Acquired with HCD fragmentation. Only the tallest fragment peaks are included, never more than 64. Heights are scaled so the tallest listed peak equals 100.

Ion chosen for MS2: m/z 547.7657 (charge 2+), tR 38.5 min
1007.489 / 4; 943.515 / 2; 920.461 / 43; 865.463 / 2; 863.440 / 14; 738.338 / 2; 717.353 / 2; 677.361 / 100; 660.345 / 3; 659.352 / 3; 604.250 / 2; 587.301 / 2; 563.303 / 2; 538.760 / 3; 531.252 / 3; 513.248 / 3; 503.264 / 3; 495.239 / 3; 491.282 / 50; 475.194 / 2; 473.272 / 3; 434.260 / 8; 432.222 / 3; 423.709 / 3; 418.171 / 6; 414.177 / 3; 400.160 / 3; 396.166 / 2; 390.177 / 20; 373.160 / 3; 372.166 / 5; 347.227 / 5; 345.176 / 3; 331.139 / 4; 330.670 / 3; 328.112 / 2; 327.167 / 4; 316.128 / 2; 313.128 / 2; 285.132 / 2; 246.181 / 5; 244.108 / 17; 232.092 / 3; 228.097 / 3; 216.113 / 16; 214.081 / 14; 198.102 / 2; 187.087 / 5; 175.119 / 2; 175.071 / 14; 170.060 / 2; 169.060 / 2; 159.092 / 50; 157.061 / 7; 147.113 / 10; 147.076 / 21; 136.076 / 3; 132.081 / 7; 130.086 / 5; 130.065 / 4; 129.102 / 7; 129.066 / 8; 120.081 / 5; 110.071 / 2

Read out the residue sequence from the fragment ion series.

The neutral mass of the precursor (m/z 547.7657, 2+) is 1093.517 Da.

y series | from C-terminus | start H2O + H+ (19.018):
y1 147.113: +128.095 = K
y2 246.181: +99.068 = V
y3 347.227: +101.046 = T
y4 434.260: +87.033 = S
y5 491.282: +57.022 = G
y6 677.361: +186.079 = W
y7 863.440: +186.079 = W
y8 920.461: +57.021 = G
y9 1007.489: +87.028 = S
Going from the last y ion to the whole peptide (MH+): 87.04 = S

b ladder, starting at 1.007 for a proton, read from the N-terminus:
b2 175.071: +174.064 = a mass that would fit S + S
b3 232.092: +57.021 = G
b4 418.171: +186.079 = W
b5 604.250: +186.079 = W

With a calculated mass of 1093.519 Da, SSGWWGSTVK is the matched peptide.

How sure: 99%
Annotation:
| m/z | ion |
|---|---|
| 147.113 | y1 |
| 246.181 | y2 |
| 347.227 | y3 |
| 434.260 | y4 |
| 491.282 | y5 |
| 677.361 | y6 |
| 863.440 | y7 |
| 432.222 | y7^2 |
| 920.461 | y8 |
| 1007.489 | y9 |
| 175.071 | b2 |
| 232.092 | b3 |
| 418.171 | b4 |
| 604.250 | b5 |
| 129.102 | y1-H2O |
| 130.086 | y1-NH3 |
| 473.272 | y5-H2O |
| 659.352 | y6-H2O |
| 330.670 | y6-NH3^2 |
| 423.709 | y7-NH3^2 |
| 157.061 | b2-H2O |
| 214.081 | b3-H2O |
| 400.160 | b4-H2O |
| 147.076 | a2 |
| 390.177 | a4 |
| 538.760 | p-H2O^2 |
| 216.113 | int GW-CO |
| 244.108 | int GW |
| 313.128 | int SGW-H2O |
| 331.139 | int SGW |
| 345.176 | int GSTV |
| 159.092 | Imm-W |